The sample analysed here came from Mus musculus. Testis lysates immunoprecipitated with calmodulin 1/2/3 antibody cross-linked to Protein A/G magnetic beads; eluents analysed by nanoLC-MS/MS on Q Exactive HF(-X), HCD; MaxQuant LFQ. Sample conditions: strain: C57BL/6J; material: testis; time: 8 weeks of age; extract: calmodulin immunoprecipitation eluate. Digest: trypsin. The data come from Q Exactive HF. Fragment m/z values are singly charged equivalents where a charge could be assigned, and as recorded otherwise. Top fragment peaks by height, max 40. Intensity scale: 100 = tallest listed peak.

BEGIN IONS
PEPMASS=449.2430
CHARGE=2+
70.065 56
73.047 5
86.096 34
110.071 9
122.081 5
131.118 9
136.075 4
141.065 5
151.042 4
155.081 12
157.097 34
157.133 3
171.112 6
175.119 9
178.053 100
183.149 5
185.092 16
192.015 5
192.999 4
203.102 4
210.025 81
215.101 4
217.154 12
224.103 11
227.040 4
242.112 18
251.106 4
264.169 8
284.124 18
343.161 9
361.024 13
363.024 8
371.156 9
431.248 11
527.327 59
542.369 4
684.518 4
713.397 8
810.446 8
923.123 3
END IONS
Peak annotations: y1 at 175.119, y5 at 527.327, y5++ at 264.169, y7 at 713.397, y8 at 810.446, b2 at 185.092, b3 at 242.112, b4 at 371.156, b3-H2O at 224.103, a2 at 157.097, a4 at 343.161, PG internal at 155.081, PGE internal at 284.124, immonium P at 70.065, immonium L/I at 86.096
Candidate: SPGEPLAAR
Confidence: almost certain, 98%
Modified residues: none; Calculated mass: 896.4716 Da; Bonds covered: 5 of 8; Observed mass: 896.471 Da; Order not shown by the fragments: P5-A8